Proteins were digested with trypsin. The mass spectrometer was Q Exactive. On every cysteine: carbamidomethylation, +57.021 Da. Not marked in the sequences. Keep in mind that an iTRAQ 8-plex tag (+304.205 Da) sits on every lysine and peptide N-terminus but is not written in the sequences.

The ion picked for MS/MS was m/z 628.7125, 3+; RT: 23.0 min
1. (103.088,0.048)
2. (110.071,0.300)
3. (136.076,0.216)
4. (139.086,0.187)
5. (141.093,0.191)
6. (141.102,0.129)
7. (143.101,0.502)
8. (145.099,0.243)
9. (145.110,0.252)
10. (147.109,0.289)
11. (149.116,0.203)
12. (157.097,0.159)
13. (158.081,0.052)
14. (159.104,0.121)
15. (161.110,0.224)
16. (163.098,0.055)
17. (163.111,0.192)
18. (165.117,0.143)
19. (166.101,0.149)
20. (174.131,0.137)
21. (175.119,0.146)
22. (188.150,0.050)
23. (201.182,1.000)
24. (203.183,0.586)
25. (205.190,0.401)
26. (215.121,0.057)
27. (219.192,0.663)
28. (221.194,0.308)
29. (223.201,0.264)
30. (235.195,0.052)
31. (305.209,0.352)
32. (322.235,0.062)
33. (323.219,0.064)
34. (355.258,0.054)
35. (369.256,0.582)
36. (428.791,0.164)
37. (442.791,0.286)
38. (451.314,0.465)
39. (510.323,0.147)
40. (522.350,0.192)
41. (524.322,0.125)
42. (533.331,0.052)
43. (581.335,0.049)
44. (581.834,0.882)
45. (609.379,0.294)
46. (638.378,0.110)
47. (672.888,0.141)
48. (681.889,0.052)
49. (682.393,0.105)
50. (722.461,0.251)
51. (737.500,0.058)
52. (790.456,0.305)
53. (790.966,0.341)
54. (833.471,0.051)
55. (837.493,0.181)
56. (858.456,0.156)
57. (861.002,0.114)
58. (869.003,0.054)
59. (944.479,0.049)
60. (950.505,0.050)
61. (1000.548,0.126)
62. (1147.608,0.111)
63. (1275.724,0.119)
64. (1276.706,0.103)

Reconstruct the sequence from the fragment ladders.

The neutral mass calculated from the precursor m/z 628.7125 and charge 3+ is 1883.116 Da.

Start at 19.018 (water plus a proton) and follow the y series from the C-terminus:
y1 451.314: +432.296 = K(+304.21)
y2 522.350: +71.036 = A
y3 609.379: +87.029 = S
y4 722.461: +113.082 = L/I
y5 837.493: +115.032 = D
y6 1000.548: +163.055 = Y
y7 1147.608: +147.060 = F
The last y ion falls 736.51 short of MH+, which corresponds to K(+304.21) with the terminal +304.21

Beginning at a proton (1.007), read the b ions from the N-terminus:
b1 737.500: +736.493 = K(+304.21) with the terminal +304.21
b? 1275.724: +538.224 = a gap (residues unknown)
Last b ion to MH+ minus water: 590.39 = a gap (residues unknown)

The assignment is KFYDLSAK, and calculation gives its mass as 1883.128 Da. The ladders do not distinguish L from I.

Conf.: almost certain
Annotation:
Imm-Y: 136.08
tag ion: 305.21
b1++: 369.26
b2++: 442.79
y1+: 451.31
y2+: 522.35
b3++: 524.32
b4++: 581.83
y3+: 609.38
b5++: 638.38
b6-H2O++: 672.89
b6++: 681.89
y4+: 722.46
b1+: 737.50
y5+: 837.49
y6+: 1000.55
y7+: 1147.61
b5+: 1275.72